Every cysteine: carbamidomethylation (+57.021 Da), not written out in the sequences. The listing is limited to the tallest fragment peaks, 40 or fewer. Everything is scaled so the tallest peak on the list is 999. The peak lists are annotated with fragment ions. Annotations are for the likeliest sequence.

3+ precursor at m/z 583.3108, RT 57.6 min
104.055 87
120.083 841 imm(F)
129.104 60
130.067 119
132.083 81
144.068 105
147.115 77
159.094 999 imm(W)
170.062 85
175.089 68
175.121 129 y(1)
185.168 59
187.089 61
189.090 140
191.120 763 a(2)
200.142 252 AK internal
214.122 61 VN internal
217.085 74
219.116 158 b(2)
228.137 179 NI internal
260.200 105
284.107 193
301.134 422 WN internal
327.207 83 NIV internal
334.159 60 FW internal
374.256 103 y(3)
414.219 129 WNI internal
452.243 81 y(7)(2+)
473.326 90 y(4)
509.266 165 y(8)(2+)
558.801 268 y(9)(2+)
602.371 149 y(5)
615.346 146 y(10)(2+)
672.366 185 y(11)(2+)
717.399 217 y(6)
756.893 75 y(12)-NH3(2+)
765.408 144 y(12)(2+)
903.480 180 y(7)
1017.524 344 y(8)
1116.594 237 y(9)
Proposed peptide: AFWNIVNWDEVAKR - firm
Mods: none
Chemical formula: C82H118N22O21
Calculated monoisotopic mass: 1746.8842 Da
Precursor mass error: +15.1 ppm
Bond coverage: 11 of 13
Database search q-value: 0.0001
Neutral mass: 1746.911 Da
Stretches of unproven order: A1-F2, A12-K13

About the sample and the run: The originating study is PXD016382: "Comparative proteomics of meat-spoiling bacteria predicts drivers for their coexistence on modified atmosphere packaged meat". Sample conditions: material: bacterial cells; medium: meat simulation medium; time: exponential growth phase. The protein sample was treated with trypsin for digestion. MS/MS on Q Exactive HF-X, fragmentation by HCD.